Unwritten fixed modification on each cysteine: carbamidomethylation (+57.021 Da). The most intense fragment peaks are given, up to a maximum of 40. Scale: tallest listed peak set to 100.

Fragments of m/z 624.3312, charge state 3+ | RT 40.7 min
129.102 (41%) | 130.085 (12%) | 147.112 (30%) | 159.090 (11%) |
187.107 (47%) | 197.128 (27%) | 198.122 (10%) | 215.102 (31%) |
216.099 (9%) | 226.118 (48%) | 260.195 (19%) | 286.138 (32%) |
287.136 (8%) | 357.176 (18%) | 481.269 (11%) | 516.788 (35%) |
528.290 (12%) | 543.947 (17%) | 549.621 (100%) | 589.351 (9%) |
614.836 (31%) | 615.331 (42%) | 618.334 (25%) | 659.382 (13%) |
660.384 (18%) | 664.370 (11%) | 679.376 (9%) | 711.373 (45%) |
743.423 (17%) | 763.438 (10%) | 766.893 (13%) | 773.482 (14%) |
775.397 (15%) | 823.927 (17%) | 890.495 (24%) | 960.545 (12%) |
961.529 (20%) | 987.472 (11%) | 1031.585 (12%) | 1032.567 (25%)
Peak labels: y1 = 147.11 | y5 = 664.37 | y6 = 763.44 | y10^2 = 618.33 | y11^2 = 711.37 | y12^2 = 775.40 | y13^2 = 823.93 | y13^3 = 549.62 | y1-H2O = 129.10 | y1-NH3 = 130.09 | y11-CH4SO^2 = 679.38 | y12-NH3^2 = 766.89 | a2 = 197.13 | imm W = 159.09
What it could be:
1. [Gln->pyro-Glu]-QLPQWTENKVEM[Oxidation]IKK | 0.99
PTMs: cyclisation to pyroglutamate on the N-terminus and oxidation on M12; Molecular formula: C84H135N21O25S; Mass error: +3.2 ppm; Bonds covered: 7 of 14; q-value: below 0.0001

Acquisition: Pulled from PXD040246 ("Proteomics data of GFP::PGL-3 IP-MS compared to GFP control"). Sample species: Caenorhabditis elegans. Sample conditions: material: embryos; treatment: heat stress (26 °C); extract: GFP-Trap immunoprecipitation. Protein digestion was performed with trypsin. Spectra were acquired by HCD fragmentation; the instrument was Orbitrap Exploris 480.